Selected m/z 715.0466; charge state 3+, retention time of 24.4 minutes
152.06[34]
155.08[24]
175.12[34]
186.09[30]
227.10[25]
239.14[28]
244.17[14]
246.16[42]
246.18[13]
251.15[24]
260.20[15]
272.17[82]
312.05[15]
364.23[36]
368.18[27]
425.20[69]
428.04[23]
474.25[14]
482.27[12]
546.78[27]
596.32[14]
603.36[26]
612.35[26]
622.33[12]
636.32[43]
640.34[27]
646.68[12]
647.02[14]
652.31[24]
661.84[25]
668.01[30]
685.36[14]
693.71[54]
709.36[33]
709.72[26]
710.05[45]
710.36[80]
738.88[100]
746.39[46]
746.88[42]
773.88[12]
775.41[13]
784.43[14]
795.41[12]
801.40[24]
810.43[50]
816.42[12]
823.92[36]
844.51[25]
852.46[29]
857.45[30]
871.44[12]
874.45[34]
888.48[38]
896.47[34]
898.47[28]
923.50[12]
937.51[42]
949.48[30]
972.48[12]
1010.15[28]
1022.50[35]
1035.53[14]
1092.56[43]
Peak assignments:
m/z 239.14: b_2
m/z 246.18: y_2
m/z 368.18: b_3
m/z 425.20: b_4
m/z 668.01: y_18+++
m/z 693.71: precursor-CH4SO+++
m/z 709.36: precursor-NH3+++
m/z 746.39: y_13++
m/z 810.43: y_14++
m/z 888.48: y_16++
m/z 949.48: b_17++
Match: [+27.9949]-LPEGVKPAM[+15.9949]DRDFVIANVK
Est. probability: 40%
Next best: none
Observed mass: 2142.118 Da

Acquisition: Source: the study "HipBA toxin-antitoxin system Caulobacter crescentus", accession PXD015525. Biological source: Caulobacter vibrioides NA1000. The study examines three hipBA toxin-antitoxin modules in Caulobacter crescentus and their role in antibiotic persistence and phosphorylation of aminoacyl-tRNA synthetases. These runs are an initial phosphoproteome of unstressed wild-type NA1000 in exponential growth, analysed as strong cation exchange fractions enriched for phosphopeptides. Sample conditions: strain: NA1000; material: cells; genotype: wild type; time: exponential phase; medium: PYE; extract: SCX fraction, IMAC phosphopeptide enrichment. The proteins had been digested by trypsin. Fragmentation was carried out by HCD, with Q Exactive as the instrument.